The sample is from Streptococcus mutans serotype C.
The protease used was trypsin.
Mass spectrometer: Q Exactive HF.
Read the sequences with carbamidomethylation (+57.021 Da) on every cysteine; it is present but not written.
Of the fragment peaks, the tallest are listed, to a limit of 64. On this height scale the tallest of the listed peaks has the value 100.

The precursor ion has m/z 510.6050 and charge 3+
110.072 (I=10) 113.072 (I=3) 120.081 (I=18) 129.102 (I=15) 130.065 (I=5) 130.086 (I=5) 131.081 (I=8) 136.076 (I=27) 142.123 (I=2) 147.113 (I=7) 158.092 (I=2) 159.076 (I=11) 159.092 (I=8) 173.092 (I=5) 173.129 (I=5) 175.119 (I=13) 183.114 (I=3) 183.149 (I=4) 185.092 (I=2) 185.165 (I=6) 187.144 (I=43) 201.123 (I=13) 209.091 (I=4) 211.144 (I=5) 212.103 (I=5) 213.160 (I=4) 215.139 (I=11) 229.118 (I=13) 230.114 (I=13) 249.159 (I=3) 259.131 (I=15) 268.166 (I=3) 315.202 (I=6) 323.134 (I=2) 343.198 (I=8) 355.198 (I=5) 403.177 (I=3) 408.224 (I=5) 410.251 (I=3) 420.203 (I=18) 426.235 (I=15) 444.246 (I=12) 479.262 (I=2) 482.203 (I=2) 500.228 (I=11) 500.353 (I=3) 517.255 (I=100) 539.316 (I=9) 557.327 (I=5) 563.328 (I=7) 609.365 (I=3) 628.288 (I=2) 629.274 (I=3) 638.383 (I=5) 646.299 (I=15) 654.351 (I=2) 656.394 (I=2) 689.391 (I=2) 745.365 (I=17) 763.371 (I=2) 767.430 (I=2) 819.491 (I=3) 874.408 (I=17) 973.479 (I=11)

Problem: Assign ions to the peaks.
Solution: 175.119 -> y1 | 420.203 -> y4 | 517.255 -> y5 | 259.131 -> y5++ | 646.299 -> y6 | 745.365 -> y7 | 874.408 -> y8 | 973.479 -> y9 | 215.139 -> b2 | 444.246 -> b5 | 557.327 -> b6 | 656.394 -> b7 | 158.092 -> y1-NH3 | 403.177 -> y4-NH3 | 500.228 -> y5-NH3 | 628.288 -> y6-H2O | 629.274 -> y6-NH3 | 355.198 -> b4-H2O | 426.235 -> b5-H2O | 539.316 -> b6-H2O | 638.383 -> b7-H2O | 767.430 -> b8-H2O | 187.144 -> a2 | 131.081 -> internal SA-CO | 159.076 -> internal SA | 173.129 -> internal IS-CO | 183.114 -> internal IS-H2O | 185.165 -> internal IV-CO | 201.123 -> internal IS | 212.103 -> internal PGG | 213.160 -> internal IV | 229.118 -> internal VE | 230.114 -> internal SAA | 343.198 -> internal ISAA

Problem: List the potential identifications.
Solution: TISAAIVEVEPGGMR, 99%

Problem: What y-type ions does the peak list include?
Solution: y1, y4, y5, y6, y7, y8 and y9.

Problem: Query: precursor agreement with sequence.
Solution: Theoretical m/z = 510.6046, thus error = +0.8 ppm.

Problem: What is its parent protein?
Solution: Oxalate decarboxylase family bicupin (IGS65_008370, A0AAX1K1N7), residues 257 to 271.

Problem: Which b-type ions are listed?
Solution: b2, b5, b6 and b7.